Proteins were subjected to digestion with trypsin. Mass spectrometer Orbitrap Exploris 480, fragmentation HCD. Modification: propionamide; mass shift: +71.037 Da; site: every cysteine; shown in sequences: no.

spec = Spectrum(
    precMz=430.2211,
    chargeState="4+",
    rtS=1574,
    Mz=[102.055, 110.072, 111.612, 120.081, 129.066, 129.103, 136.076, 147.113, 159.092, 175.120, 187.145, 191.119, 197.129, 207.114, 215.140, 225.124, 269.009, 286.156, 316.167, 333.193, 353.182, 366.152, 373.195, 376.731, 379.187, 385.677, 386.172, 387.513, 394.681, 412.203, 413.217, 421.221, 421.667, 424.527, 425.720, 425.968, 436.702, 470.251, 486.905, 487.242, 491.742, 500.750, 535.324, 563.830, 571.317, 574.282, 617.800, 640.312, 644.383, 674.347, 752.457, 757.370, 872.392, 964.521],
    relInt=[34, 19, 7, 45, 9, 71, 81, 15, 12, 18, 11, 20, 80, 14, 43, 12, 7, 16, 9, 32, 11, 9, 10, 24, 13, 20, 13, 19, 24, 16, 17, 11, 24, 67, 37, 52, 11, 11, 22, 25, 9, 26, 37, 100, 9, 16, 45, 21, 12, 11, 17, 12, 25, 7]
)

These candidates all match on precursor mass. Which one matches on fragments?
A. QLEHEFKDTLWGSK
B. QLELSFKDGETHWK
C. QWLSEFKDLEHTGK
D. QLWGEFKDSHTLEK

Answer B: QLELSFKDGETHWK. Ion matches (b and y): 2 for A, 14 for B, 2 for C and 1 for D.

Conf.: high
Annotated peaks: 147.113 y1, 333.193 y2, 470.251 y3, 286.156 y4++, 757.370 y6, 379.187 y6++, 872.392 y7, 436.702 y7++, 500.750 y8++, 617.800 y10++, 412.203 y10+++, 674.347 y11++, 571.317 b5, 574.282 b10++, 129.103 y1-H2O, 316.167 y2-NH3, 491.742 y8-H2O++, 225.124 b2-NH3, 353.182 b3-H2O, 425.720 precursor-H2O++++, 425.968 precursor-NH3++++, 102.055 imm E, 110.072 imm H, 120.081 imm F, 159.092 imm W